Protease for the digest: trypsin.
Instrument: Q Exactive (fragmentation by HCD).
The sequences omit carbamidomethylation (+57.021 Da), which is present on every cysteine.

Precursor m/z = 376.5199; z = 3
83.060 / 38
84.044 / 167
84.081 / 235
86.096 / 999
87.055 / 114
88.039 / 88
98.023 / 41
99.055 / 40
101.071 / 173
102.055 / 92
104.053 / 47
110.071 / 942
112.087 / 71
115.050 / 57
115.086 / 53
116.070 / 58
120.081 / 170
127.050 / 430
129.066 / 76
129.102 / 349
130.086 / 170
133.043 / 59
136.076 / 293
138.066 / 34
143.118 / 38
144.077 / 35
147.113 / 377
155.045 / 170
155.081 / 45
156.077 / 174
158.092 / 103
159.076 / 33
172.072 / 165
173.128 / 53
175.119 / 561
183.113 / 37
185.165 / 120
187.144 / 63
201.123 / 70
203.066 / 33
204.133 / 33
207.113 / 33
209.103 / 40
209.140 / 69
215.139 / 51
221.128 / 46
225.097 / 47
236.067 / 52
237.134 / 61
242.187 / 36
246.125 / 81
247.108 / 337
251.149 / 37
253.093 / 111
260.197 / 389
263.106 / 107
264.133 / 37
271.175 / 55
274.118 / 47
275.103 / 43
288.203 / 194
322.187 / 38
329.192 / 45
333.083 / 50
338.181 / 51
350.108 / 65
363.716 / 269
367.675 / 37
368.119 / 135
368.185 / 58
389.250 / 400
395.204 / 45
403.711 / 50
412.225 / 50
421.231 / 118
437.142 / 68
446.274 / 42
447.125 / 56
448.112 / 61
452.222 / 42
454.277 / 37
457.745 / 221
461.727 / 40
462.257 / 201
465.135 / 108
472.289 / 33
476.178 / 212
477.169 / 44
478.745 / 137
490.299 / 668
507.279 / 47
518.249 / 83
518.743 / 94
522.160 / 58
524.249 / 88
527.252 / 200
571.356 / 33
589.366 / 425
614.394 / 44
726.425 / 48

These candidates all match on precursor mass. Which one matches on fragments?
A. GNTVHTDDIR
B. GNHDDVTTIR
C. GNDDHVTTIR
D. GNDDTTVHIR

C fits best.

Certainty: 0.99
Annotation:
m/z 175.119: y1 +R
m/z 288.203: y2 +I
m/z 389.250: y3 +T
m/z 490.299: y4 +T
m/z 589.366: y5 +V
m/z 726.425: y6 +H
m/z 363.716: y6 2+
m/z 421.231: y7 2+ +D
m/z 478.745: y8 2+ +D
m/z 172.072: b2 +GN
m/z 158.092: y1-NH3
m/z 271.175: y2-NH3
m/z 472.289: y4-H2O
m/z 571.356: y5-H2O
m/z 412.225: y7-H2O 2+
m/z 527.252: y9-NH3 2+
m/z 155.045: b2-NH3
m/z 522.160: b5-NH3
m/z 144.077: a2
m/z 173.128: int VT-CO
m/z 183.113: int VT-H2O
m/z 187.144: int TI-CO
m/z 201.123: int VT
m/z 209.140: int HV-CO
m/z 215.139: int TI
m/z 225.097: int DH-CO
m/z 237.134: int HV
m/z 253.093: int DH
m/z 338.181: int HVT
m/z 368.119: int DDH
m/z 86.096: Imm-L/I
m/z 87.055: Imm-N
m/z 88.039: Imm-D
m/z 110.071: Imm-H
m/z 112.087: Imm-R-NH3